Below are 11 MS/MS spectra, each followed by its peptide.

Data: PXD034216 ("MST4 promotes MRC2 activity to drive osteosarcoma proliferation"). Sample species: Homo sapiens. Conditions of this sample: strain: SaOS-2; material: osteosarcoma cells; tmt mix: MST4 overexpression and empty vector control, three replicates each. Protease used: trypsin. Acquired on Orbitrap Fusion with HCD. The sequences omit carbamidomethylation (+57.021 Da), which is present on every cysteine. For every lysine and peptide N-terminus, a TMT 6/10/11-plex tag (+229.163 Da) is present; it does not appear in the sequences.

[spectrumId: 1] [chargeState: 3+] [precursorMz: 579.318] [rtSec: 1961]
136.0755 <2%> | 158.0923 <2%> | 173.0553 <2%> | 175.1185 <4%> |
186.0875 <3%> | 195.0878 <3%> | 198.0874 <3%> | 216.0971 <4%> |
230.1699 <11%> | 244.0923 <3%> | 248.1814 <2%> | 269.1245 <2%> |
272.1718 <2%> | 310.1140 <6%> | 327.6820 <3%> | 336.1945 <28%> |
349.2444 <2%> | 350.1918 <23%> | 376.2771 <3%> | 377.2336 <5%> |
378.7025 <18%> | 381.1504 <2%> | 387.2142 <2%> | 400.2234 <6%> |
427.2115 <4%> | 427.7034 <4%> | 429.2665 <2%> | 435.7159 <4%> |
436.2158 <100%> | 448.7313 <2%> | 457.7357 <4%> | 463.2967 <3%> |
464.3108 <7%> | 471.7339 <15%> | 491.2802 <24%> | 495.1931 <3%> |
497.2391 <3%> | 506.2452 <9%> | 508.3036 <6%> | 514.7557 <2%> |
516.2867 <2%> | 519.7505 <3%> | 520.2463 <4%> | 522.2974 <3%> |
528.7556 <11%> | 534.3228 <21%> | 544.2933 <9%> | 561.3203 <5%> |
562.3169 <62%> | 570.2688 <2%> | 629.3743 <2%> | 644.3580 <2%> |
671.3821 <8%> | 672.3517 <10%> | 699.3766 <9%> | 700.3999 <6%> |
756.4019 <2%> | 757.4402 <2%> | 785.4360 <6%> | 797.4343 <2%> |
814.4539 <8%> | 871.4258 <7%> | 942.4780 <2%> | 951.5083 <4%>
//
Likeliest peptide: AQDQLHNALNLNR [probable, 90%]
Mods: only the fixed ones
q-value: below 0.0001
Annotated peaks: 158.0923: y1-17, 175.1185: y1, 230.1699: whole tag, 429.2665: b2, 516.2867: y4, 544.2933: b3, 629.3743: y5, 644.3580: a4, 672.3517: b4, 757.4402: a5, 785.4360: b5, 797.4343: y7-17, 814.4539: y7, 951.5083: y8

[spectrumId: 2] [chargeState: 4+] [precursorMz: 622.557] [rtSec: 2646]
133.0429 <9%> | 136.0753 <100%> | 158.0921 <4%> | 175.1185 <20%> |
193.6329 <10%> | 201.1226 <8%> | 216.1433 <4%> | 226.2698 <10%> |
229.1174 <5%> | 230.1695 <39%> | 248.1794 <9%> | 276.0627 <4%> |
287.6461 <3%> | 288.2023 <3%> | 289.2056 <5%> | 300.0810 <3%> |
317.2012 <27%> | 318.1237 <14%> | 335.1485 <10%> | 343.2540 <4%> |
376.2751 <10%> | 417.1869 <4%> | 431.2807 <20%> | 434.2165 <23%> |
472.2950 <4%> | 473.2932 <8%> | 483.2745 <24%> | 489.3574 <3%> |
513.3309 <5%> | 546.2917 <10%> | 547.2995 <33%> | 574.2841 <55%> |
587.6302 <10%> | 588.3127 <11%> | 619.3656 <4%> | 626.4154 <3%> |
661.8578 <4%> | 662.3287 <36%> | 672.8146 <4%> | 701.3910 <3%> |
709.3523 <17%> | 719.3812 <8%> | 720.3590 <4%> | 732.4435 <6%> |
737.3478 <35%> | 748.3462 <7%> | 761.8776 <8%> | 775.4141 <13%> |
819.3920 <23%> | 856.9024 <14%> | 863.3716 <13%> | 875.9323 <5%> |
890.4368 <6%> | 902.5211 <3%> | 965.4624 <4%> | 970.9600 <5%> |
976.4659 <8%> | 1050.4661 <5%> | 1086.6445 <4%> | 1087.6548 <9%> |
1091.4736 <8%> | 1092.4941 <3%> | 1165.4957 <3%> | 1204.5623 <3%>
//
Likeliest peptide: SPCYIDKDCDLDIVCR [secure, 99%]
Mods: only the fixed ones
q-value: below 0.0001
Annotated peaks: 133.0429: imm(C(cam)), 136.0753: imm(Y), 158.0921: y1-17, 175.1185: y1, 201.1226: ID-28 internal, 229.1174: ID internal, 230.1695: whole tag, 276.0627: DC internal, 289.2056: a1, 317.2012: b1, 318.1237: y2-17, 335.1485: y2, 417.1869: y3-17, 434.2165: y3, 473.2932: DK internal, 546.2917: a3, 547.2995: y4, 574.2841: b3, 661.8578: b7^2, 662.3287: y5, 709.3523: a4, 719.3812: b8^2, 737.3478: b4, 748.3462: DKDC internal, 761.8776: y10^2, 775.4141: y6, 819.3920: y11^2, 856.9024: b10^2, 875.9323: y12^2, 890.4368: y7, 965.4624: b6, 970.9600: b12^2, 1050.4661: y8, 1165.4957: y9

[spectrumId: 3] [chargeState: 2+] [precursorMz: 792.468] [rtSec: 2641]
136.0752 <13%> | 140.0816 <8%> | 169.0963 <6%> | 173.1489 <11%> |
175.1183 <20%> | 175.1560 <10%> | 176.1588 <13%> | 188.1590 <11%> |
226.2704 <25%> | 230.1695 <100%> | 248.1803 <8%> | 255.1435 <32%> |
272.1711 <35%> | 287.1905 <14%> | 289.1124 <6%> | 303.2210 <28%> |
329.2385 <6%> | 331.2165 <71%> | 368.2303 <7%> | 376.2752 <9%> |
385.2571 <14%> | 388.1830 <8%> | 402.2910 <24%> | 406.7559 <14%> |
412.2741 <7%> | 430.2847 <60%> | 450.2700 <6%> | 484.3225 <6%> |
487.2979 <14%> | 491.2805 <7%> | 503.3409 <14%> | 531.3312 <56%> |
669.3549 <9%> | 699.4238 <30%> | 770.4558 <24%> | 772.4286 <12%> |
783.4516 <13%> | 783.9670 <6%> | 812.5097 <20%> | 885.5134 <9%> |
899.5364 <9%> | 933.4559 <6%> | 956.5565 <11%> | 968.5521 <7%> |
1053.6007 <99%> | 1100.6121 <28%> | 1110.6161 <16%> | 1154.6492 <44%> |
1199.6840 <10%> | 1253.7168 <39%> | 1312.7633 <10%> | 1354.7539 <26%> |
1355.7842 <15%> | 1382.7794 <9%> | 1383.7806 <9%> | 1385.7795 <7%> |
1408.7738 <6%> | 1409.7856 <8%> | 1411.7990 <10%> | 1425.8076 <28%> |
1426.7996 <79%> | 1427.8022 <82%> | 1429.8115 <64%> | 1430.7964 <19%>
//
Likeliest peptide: TVTPALSSNVLPR [secure, 99%]
Mods: only the fixed ones
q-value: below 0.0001
Annotated peaks: 169.0963: PA internal, 175.1183: y1, 230.1695: whole tag, 255.1435: y2-17, 272.1711: y2, 289.1124: SSN internal, 303.2210: a1, 331.2165: b1, 368.2303: y3-17, 385.2571: y3, 388.1830: SSNV internal, 402.2910: a2, 412.2741: b2-18, 430.2847: b2, 484.3225: y4, 503.3409: a3, 531.3312: b3, 699.4238: b5, 772.4286: y7, 812.5097: b6, 885.5134: y8, 899.5364: b7, 956.5565: y9, 968.5521: b8-18, 1053.6007: y10, 1100.6121: b9, 1154.6492: y11, 1199.6840: b10, 1253.7168: y12, 1312.7633: b11

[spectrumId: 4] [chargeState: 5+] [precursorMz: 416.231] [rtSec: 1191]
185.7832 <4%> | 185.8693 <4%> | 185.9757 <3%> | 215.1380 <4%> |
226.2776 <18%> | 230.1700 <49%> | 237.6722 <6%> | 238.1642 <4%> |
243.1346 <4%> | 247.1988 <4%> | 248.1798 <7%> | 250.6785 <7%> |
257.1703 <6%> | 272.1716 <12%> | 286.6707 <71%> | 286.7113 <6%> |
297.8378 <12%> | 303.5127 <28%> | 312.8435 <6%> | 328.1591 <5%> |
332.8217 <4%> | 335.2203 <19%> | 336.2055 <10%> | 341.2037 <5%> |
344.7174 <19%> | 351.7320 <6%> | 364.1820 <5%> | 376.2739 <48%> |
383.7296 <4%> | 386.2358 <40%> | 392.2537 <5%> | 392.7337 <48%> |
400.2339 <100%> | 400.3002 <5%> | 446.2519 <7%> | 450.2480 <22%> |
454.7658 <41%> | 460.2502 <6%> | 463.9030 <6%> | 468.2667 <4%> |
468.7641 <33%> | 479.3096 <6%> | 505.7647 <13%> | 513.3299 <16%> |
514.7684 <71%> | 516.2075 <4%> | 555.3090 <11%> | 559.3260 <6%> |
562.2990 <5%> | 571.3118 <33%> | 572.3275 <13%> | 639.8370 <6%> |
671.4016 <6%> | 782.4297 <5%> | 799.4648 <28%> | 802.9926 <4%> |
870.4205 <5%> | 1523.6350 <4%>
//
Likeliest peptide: RADVQHLEDDRHK [secure, 99%]
Mods: only the fixed ones
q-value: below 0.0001
Annotated peaks: 215.1380: LE-28 internal, 230.1700: whole tag, 243.1346: LE internal, 257.1703: y2^2, 286.6707: b3^2, 312.8435: b6^3, 335.2203: y3^2, 336.2055: b4^2, 376.2739: y1, 383.7296: y4-18^2, 392.7337: y4^2, 400.2339: b5^2, 450.2480: y5^2, 460.2502: b6-17^2, 468.7641: b6^2, 505.7647: y6-18^2, 513.3299: y2, 514.7684: y6^2, 516.2075: EDDR internal, 555.3090: b3-17, 562.2990: y7-18^2, 571.3118: y7^2, 572.3275: b3, 639.8370: y8^2, 671.4016: b4, 782.4297: b5-17, 799.4648: b5

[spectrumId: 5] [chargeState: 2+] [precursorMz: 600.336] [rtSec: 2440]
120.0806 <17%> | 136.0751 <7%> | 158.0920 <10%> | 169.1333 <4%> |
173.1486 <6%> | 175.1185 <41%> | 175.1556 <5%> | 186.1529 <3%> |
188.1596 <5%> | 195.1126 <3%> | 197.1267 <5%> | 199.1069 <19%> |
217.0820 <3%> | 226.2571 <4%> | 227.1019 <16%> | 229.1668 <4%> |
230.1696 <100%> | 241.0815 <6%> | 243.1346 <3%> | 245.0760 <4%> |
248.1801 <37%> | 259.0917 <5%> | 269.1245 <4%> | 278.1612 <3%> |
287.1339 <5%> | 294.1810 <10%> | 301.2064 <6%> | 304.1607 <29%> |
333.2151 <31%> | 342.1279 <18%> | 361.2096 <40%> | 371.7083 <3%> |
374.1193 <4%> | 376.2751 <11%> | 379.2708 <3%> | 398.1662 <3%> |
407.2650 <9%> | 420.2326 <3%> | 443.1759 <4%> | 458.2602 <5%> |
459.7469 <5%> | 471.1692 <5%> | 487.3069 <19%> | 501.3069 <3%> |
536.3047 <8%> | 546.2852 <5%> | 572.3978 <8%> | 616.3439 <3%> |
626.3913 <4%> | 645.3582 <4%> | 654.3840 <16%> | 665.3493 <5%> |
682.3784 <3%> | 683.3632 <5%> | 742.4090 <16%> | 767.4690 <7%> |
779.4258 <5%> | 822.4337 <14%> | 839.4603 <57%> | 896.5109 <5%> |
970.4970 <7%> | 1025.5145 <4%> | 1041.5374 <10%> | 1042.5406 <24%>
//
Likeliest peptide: MPPVLEER [secure, 99%]
Mods: only the fixed ones
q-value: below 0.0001
Annotated peaks: 158.0920: y1-17, 175.1185: y1, 230.1696: whole tag, 287.1339: y2-17, 294.1810: PPV internal, 304.1607: y2, 333.2151: a1, 361.2096: b1, 371.7083: y6^2, 407.2650: PPVL internal, 420.2326: y7^2, 458.2602: b2, 536.3047: PPVLE internal, 546.2852: y4, 626.3913: a4, 645.3582: y5, 654.3840: b4, 665.3493: PPVLEE internal, 742.4090: y6, 767.4690: b5, 822.4337: y7-17, 839.4603: y7, 896.5109: b6

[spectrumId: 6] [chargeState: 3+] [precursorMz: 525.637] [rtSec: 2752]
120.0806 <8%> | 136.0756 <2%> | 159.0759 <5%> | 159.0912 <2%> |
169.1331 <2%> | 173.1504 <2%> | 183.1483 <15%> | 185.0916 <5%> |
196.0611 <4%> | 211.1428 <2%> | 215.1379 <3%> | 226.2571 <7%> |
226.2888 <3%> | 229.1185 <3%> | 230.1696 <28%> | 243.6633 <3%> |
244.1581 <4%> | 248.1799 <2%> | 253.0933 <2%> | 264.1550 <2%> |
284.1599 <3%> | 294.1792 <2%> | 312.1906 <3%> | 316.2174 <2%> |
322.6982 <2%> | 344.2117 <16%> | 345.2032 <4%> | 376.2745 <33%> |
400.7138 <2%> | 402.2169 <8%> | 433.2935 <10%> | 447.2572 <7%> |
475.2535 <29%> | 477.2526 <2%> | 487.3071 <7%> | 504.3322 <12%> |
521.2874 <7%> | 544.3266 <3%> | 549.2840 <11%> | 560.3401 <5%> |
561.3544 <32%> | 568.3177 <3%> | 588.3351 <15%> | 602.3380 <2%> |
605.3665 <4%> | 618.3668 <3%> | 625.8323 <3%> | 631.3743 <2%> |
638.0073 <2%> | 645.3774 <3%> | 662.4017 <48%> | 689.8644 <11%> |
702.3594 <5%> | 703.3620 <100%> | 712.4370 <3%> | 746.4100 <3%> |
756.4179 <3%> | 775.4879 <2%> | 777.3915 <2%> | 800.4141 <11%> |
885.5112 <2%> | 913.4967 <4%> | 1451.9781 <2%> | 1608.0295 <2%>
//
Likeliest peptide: NMLDPITGQK [secure, 99%]
Mods: only the fixed ones
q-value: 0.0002
Annotated peaks: 159.0759: TG internal, 183.1483: PI-28 internal, 211.1428: PI internal, 215.1379: IT internal, 229.1185: LD internal, 230.1696: whole tag, 244.1581: y2-17^2, 294.1792: PIT-18 internal, 312.1906: PIT internal, 316.2174: a1, 322.6982: y4-18^2, 344.2117: b1, 376.2745: y1, 447.2572: a2, 475.2535: b2, 487.3071: y2-17, 504.3322: y2, 544.3266: y3-17, 560.3401: a3, 561.3544: y3, 588.3351: b3, 645.3774: y4-17, 662.4017: y4, 703.3620: b4, 775.4879: y5, 800.4141: b5, 913.4967: b6

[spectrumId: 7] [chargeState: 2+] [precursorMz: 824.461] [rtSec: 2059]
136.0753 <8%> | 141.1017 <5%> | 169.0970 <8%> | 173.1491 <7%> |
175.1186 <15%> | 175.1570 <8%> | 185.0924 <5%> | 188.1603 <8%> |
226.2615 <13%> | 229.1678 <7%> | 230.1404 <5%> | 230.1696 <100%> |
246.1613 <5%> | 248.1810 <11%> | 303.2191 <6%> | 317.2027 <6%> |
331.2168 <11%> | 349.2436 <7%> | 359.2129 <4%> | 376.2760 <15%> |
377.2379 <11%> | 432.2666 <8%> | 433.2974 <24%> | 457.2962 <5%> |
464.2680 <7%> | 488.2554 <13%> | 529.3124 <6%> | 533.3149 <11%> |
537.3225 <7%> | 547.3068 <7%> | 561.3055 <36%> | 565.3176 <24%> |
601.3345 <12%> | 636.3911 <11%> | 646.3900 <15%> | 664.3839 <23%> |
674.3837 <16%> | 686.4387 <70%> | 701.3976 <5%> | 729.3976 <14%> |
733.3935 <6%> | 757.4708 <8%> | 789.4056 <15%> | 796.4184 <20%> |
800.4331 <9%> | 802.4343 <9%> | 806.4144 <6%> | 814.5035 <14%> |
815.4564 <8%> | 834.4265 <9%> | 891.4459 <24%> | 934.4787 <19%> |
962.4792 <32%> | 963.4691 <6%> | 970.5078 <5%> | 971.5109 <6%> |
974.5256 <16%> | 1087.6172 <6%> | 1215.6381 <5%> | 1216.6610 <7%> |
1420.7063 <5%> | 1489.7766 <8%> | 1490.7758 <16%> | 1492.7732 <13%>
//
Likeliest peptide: TTEICGAPGVGK [secure, 99%]
Mods: only the fixed ones
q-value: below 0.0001
Annotated peaks: 230.1696: whole tag, 303.2191: a1, 331.2168: b1, 376.2760: y1, 432.2666: b2, 433.2974: y2, 533.3149: a3, 561.3055: b3, 674.3837: b4, 686.4387: y5, 757.4708: y6, 814.5035: y7, 815.4564: parent-18^2, 834.4265: b5, 891.4459: b6, 962.4792: b7, 974.5256: y8, 1087.6172: y9, 1215.6381: b10, 1216.6610: y10

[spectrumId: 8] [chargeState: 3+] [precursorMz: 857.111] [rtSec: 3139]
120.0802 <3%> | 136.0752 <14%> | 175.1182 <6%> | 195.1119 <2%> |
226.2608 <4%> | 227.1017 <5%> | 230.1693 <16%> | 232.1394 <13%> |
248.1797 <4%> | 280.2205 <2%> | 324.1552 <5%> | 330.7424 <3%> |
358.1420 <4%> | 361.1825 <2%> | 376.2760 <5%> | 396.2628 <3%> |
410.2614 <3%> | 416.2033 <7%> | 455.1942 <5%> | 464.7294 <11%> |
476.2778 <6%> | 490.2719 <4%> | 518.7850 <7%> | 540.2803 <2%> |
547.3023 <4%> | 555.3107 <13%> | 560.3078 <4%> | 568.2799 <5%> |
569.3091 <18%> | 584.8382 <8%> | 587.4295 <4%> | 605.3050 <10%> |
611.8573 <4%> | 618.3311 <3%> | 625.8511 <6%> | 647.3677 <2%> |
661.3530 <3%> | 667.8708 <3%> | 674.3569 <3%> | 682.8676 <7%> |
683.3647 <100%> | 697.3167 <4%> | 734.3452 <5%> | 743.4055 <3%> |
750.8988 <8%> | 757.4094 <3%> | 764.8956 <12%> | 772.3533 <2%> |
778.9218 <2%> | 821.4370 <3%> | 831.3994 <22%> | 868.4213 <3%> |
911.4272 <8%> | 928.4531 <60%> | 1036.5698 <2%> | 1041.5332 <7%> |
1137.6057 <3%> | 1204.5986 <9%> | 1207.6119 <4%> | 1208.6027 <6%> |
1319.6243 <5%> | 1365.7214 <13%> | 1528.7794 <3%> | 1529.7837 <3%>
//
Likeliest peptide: KTMCGTLDYLPPEMIEGR [secure, 99%]
Mods: only the fixed ones
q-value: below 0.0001
Annotated peaks: 136.0752: imm(Y), 175.1182: y1, 195.1119: PP internal, 227.1017: PE internal, 230.1693: whole tag, 232.1394: y2, 324.1552: PPE internal, 358.1420: PEM internal, 361.1825: y3, 410.2614: b3^2, 416.2033: y7^2, 455.1942: PPEM internal, 464.7294: y8^2, 490.2719: b4^2, 518.7850: b5^2, 560.3078: b6-18^2, 568.2799: PPEMI internal, 569.3091: b6^2, 587.4295: b1, 605.3050: y5, 625.8511: b7^2, 674.3569: b8-18^2, 683.3647: b8^2, 697.3167: PPEMIE internal, 734.3452: y6, 764.8956: b9^2, 821.4370: b10^2, 831.3994: y7, 911.4272: y8-17, 928.4531: y8, 1036.5698: b5, 1041.5332: y9, 1137.6057: b6, 1204.5986: y10, 1319.6243: y11, 1365.7214: b8, 1528.7794: b9, 1529.7837: b9 isotope

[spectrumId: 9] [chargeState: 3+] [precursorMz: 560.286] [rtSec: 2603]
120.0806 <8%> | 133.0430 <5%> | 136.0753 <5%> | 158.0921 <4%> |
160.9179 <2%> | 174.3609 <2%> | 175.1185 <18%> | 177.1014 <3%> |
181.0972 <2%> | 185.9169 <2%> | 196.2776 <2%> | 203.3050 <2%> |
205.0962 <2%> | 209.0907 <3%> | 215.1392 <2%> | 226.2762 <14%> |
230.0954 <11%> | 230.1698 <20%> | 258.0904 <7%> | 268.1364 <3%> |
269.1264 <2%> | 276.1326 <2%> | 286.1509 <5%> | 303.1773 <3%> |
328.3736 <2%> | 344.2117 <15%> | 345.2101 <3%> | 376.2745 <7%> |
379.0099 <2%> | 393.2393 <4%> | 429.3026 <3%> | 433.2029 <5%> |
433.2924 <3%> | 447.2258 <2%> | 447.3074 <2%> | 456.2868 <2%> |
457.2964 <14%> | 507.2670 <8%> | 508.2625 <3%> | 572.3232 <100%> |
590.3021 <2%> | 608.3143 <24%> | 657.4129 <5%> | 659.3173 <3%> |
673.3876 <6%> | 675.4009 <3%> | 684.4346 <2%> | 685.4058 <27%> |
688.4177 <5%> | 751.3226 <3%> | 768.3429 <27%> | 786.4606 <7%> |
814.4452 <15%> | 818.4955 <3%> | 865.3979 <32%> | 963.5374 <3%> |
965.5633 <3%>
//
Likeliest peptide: NLDLEPCTGFQR [secure, 99%]
Mods: only the fixed ones
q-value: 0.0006
Annotated peaks: 120.0806: imm(F), 133.0430: imm(C(cam)), 158.0921: y1-17, 175.1185: y1, 177.1014: GF-28 internal, 205.0962: GF internal, 230.0954: PC-28 internal, 230.1698: whole tag, 258.0904: PC internal, 276.1326: FQ internal, 286.1509: y2-17, 303.1773: y2, 344.2117: b1, 429.3026: a2, 433.2029: y7^2, 457.2964: b2, 507.2670: y4, 572.3232: b3, 590.3021: y5-18, 608.3143: y5, 657.4129: a4, 659.3173: y11-18^2, 685.4058: b4, 751.3226: y6-17, 768.3429: y6, 814.4452: b5, 865.3979: y7

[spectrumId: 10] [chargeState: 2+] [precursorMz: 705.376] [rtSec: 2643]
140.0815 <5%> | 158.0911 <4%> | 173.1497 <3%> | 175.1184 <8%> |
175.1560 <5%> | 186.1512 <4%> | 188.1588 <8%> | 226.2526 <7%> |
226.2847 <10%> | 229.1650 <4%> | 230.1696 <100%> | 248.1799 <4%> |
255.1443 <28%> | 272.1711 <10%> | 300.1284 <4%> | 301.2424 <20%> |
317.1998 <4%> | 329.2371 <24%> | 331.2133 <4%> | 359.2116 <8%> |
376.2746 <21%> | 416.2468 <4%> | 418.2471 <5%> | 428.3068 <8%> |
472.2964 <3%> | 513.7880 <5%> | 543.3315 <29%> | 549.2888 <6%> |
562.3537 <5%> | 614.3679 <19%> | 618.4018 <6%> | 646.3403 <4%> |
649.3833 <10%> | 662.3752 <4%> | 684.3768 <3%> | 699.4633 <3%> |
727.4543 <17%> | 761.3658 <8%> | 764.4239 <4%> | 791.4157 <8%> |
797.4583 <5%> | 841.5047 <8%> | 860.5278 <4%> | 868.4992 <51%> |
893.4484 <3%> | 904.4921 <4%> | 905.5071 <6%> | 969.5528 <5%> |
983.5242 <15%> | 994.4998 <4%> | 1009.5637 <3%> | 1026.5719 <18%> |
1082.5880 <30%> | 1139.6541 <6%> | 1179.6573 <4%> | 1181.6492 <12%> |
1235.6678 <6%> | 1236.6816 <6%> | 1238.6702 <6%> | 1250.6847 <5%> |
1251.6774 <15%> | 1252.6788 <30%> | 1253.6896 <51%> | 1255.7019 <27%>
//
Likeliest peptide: WTEDSWK [probable, 90%]
Mods: only the fixed ones
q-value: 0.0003
Annotated peaks: 230.1696: whole tag, 376.2746: y1, 416.2468: b1, 562.3537: y2, 646.3403: b3, 649.3833: y3, 761.3658: b4, 764.4239: y4, 893.4484: y5, 994.4998: y6

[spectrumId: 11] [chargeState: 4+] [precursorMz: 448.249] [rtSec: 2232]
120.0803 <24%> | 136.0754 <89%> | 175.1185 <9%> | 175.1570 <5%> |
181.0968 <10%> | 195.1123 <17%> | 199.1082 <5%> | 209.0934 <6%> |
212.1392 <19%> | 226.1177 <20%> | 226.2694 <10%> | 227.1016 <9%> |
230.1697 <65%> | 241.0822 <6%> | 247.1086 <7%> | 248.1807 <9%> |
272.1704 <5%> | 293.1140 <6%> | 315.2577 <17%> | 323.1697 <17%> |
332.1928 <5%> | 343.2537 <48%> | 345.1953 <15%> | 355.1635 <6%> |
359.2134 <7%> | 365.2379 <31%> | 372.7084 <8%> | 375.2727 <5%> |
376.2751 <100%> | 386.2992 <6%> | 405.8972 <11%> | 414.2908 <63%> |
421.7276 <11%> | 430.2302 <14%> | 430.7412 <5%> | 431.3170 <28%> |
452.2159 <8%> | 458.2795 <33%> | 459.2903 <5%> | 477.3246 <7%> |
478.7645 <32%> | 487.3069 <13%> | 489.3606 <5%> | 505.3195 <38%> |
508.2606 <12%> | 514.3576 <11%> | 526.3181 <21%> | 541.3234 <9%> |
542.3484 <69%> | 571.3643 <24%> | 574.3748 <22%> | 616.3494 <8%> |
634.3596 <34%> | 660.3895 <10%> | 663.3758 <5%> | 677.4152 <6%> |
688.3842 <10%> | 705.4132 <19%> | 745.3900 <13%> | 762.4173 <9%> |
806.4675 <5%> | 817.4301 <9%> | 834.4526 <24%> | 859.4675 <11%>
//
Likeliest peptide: LAQYEPPQEEK [secure, 99%]
Mods: only the fixed ones
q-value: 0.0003
Annotated peaks: 136.0754: imm(Y), 195.1123: PP internal, 199.1082: EP-28 internal, 209.0934: EP-18 internal, 226.1177: PQ internal, 227.1016: EP internal, 230.1697: whole tag, 293.1140: YE internal, 315.2577: a1, 323.1697: PPQ internal, 343.2537: b1, 355.1635: PQE internal, 372.7084: y4-18^2, 376.2751: y1, 386.2992: a2, 414.2908: b2, 421.7276: y5-17^2, 452.2159: EPPQ internal, 478.7645: y6^2, 487.3069: y2-18, 505.3195: y2, 514.3576: a3, 542.3484: b3, 616.3494: y3-18, 634.3596: y3, 677.4152: a4, 688.3842: b4-17, 705.4132: b4, 745.3900: y4-17, 762.4173: y4, 817.4301: b5-17, 834.4526: b5, 859.4675: y5